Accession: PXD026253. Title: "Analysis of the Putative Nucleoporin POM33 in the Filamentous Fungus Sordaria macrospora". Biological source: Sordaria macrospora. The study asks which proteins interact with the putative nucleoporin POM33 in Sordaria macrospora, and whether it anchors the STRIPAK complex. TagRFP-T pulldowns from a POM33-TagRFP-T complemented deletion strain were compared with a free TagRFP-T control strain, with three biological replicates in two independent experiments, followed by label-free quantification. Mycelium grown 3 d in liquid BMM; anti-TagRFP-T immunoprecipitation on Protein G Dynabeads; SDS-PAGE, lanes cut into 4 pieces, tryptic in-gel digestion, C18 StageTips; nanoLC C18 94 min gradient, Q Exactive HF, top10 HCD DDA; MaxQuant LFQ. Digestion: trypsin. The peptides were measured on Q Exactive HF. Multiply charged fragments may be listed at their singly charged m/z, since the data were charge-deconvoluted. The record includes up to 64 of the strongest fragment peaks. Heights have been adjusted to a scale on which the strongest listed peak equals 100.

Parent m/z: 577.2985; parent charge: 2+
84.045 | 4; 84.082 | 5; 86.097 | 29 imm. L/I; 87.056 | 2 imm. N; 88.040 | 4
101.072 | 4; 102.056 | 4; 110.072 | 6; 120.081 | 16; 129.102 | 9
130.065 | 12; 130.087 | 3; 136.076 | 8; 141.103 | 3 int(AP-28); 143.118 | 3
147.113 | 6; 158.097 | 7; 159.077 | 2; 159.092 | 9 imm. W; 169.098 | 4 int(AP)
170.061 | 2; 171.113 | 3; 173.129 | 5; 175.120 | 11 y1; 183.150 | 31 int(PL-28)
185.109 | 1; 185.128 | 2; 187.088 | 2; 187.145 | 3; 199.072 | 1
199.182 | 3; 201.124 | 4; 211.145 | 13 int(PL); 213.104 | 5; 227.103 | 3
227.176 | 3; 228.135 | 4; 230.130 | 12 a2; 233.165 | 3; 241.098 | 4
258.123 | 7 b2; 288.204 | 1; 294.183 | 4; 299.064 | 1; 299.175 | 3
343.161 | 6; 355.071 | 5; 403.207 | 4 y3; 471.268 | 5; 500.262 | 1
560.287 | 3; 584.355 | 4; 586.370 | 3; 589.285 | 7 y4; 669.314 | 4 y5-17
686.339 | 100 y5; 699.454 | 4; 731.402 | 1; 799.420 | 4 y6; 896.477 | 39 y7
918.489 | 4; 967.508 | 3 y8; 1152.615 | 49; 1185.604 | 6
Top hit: WAPLPWNNR
Confidence: very high
Modified residues: none | Formula: C55H76N16O12 | Theoretical neutral mass: 1152.5829 Da | Intensity explained: 54% | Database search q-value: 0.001 | From protein: Eburicol 14-alpha-demethylase (SMACR_05737, A0A8S8ZRW9) | Neutral mass: 1152.582 Da | Order not shown by the fragments: none